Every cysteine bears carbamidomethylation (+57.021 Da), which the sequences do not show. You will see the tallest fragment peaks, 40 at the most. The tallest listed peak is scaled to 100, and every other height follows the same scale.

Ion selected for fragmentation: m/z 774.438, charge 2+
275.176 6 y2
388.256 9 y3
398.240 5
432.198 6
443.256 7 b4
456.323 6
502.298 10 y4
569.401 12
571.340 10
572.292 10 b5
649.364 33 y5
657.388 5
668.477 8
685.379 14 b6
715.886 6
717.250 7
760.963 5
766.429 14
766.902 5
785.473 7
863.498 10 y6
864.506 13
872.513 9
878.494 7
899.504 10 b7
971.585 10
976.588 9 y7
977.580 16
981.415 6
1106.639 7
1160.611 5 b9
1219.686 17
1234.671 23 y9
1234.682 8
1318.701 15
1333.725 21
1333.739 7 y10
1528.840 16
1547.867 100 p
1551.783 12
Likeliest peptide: LTVEELK[hydroxyisobutyryl]FNLQK
ID confidence: high, 90%
Runners-up: none in contention
Modifications: hydroxyisobutyrylation on K7
Formula: C71H118N16O22
Calculated mass: 1546.8607 Da
Cleavages seen: 9 of 11
From protein: Organic anion transporter 3 (Slc22a8, O88909)
Protein positions: 292-303
Species: Mus musculus

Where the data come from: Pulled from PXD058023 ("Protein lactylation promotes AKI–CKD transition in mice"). This sample is of Mus musculus origin. Sample conditions: material: kidney. Protease used: trypsin. Source instrument: timsTOF Pro. The software merged each recognised isotope cluster into one peak at charge 1.